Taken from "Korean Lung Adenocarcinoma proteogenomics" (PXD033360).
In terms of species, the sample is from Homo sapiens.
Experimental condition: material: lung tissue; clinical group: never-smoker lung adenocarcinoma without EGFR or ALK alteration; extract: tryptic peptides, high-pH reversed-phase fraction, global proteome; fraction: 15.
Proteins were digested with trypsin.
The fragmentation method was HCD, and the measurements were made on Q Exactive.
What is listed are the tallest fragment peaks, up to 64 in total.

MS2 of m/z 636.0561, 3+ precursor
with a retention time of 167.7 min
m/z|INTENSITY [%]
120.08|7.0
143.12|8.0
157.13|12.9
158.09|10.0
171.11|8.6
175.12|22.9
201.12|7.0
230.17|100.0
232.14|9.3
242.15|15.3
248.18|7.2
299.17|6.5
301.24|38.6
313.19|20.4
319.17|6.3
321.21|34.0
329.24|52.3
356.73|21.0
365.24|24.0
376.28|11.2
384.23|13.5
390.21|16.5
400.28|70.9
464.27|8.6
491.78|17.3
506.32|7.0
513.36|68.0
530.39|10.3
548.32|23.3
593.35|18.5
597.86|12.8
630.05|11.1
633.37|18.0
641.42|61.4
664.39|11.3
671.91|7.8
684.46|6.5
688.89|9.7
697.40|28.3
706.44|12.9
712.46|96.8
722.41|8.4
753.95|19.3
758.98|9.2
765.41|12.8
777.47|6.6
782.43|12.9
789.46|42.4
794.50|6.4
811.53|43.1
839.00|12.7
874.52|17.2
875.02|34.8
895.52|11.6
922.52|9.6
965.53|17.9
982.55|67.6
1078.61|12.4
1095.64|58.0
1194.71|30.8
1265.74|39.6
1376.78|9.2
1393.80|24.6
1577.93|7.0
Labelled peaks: 230.17 is whole tag | 712.46 is b6 | 400.28 is b2 | 641.42 is b5 | 329.24 is b1 | 789.46 is y13++ | 1265.74 is y9 | 301.24 is a1 | 1194.71 is y8 | 175.12 is y1 | 313.19 is int. AVAA | 753.95 is y12++ | 633.37 is y9++ | 242.15 is int. AVA | 597.86 is y8++ | 630.05 is precursor-H2O+++ | 158.09 is y1-NH3 | 1577.93 is y13 | 684.46 is a6
Potential peptides:
- (tmt)-VAVAAASK(tmt)PHVEIR (70%)